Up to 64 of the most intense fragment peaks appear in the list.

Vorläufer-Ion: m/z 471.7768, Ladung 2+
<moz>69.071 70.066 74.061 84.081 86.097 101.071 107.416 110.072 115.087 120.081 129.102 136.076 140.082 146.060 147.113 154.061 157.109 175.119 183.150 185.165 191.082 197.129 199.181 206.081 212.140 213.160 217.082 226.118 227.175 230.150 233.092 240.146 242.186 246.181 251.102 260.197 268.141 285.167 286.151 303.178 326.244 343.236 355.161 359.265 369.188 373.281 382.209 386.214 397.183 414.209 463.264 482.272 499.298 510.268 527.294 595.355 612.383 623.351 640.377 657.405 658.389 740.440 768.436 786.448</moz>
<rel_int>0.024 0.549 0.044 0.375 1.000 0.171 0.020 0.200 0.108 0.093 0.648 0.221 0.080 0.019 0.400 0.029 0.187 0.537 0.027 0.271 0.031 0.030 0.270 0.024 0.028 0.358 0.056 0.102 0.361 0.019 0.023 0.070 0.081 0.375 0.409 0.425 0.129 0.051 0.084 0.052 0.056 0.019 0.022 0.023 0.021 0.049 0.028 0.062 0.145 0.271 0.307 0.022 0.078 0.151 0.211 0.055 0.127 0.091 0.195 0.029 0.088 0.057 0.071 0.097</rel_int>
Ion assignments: 86.097: Imm-L/I, 101.071: Imm-Q, 157.109: y1-18, 175.119: y1, 268.141: b2-17, 285.167: b2, 286.151: y2-17, 303.178: y2, 386.214: a3, 397.183: b3-17, 414.209: b3, 463.264: parent-17^2, 499.298: a4, 510.268: b4-17, 527.294: b4, 612.383: a5, 623.351: b5-17, 640.377: b5, 658.389: y5, 740.440: a6, 768.436: b6, 786.448: y6
Top hit: RQELLQR
Certainty: 0.99
Lower-ranked matches: none
Precursor error: -1.7 ppm
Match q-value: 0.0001
Protein: Cell division control protein 11 (CDC11, P32458)
Position in protein: 388-394
Protein's organism: Saccharomyces cerevisiae
Observed mass: 941.539 Da
Stretches of unproven order: none

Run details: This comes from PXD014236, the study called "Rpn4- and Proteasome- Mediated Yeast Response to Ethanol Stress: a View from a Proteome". Material from Saccharomyces cerevisiae was analysed. Sample details: medium: YPD. Digestion was done with trypsin. The data come from Q Exactive HF.